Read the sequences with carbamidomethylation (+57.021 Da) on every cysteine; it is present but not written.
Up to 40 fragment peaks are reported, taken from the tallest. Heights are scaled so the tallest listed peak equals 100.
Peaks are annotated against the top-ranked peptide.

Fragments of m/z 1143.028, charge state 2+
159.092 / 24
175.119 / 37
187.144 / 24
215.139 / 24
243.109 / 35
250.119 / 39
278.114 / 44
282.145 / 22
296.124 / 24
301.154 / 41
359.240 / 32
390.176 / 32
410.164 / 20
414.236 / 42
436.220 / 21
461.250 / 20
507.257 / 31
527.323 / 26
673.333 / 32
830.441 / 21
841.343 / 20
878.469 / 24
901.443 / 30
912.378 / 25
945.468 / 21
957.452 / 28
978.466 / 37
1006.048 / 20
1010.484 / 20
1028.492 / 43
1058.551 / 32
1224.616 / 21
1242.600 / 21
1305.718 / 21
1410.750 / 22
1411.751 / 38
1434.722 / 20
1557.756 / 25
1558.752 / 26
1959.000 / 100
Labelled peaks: y3 +YGG = 296.124, y4 +N = 410.164, y8 = 841.343, y9 +A = 912.378, b3 +TAQ = 301.154, b4 +L = 414.236, b5 +L = 527.323, b9 = 957.452, b10 +A = 1028.492, b12 +LT = 1242.600, y3-18 = 278.114, b10-18 = 1010.484, b12-18 = 1224.616, imm. W = 159.092
Suggested sequence: TAQLLEDGEALTMASTGWNYGG, 90%
Calculated monoisotopic mass: 2284.0318 Da
Bond coverage: 10 of 21

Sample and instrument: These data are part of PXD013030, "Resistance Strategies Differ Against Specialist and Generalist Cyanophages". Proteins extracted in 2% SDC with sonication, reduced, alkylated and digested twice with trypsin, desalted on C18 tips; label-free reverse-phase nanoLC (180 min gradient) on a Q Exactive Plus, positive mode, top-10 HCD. Recorded for this sample: organism: Synechococcus; treatment: cyanophage infection. The proteins were cleaved with trypsin. Spectra were acquired by HCD fragmentation.